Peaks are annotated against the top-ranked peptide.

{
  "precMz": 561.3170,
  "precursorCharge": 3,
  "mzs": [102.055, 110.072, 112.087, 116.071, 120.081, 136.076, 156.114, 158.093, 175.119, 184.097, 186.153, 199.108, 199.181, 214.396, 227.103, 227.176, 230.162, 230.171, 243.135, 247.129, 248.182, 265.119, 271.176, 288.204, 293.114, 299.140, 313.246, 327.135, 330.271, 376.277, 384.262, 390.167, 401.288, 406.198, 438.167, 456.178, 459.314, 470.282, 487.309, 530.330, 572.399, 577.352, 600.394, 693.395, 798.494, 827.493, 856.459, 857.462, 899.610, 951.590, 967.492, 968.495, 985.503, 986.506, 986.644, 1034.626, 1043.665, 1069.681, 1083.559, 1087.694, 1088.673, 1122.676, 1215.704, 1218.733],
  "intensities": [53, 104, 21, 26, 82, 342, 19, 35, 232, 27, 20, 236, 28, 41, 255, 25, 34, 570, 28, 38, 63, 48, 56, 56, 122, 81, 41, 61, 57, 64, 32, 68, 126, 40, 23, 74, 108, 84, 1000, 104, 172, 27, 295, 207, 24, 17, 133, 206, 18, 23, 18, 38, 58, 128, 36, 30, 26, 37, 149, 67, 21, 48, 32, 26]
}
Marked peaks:
| m/z | ion |
|---|---|
| 175.119 | y1 |
| 288.204 | y2 |
| 401.288 | y3 |
| 530.330 | y4 |
| 693.395 | y5 |
| 856.459 | y6 |
| 985.503 | y7 |
| 487.309 | b2 |
| 600.394 | b3 |
| 158.093 | y1-NH3 |
| 271.176 | y2-NH3 |
| 384.262 | y3-NH3 |
| 967.492 | y7-H2O |
| 470.282 | b2-NH3 |
| 330.271 | a1 |
| 459.314 | a2 |
| 572.399 | a3 |
| 199.108 | internal PE-CO |
| 199.181 | internal LI-CO |
| 227.103 | internal PE |
| 227.176 | internal LI |
| 243.135 | internal EL |
| 265.119 | internal EY-CO |
| 293.114 | internal EY |
| 299.140 | internal YY-CO |
| 327.135 | internal YY |
| 390.167 | internal PEY |
| 406.198 | internal YEL |
| 438.167 | internal EYY-H2O |
| 456.178 | internal EYY |
| 102.055 | imm. E |
| 112.087 | imm. R-NH3 |
| 136.076 | imm. Y |
| 230.171 | tag ion |
Best hit: K[+229.1629]ELPEYYELIR (85%); or [+229.1629]-KELPEYYELIR (10%)
The peaks do not settle the modification site.
PTMs: a TMT 6/10/11-plex tag on K1; Elemental formula: C76[13C]4H125N16[15N]O22; Calculated mass: 1680.9290 Da; Precursor mass error: +0.1 ppm; Matched intensity: 76%; Bond coverage: 9 of 10; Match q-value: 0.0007; Measured neutral mass: 1680.929 Da

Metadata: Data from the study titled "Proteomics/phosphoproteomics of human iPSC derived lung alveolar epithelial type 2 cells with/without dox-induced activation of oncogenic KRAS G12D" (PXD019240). In terms of species, the sample is from Homo sapiens. Conditions of this sample: strain: iPSC line with NKX2-1 GFP and SFTPC tdTomato reporters; material: iPSC-derived alveolar epithelial type 2 cells; genotype: doxycycline-inducible KRAS G12D in AAVS1; extract: whole proteome; tmt mix: doxycycline vs vehicle. Protease for the digest: trypsin. Instrument = Q Exactive HF-X. The peak lists were processed by MaxQuant, which moves fragments of known charge to their 1+ m/z.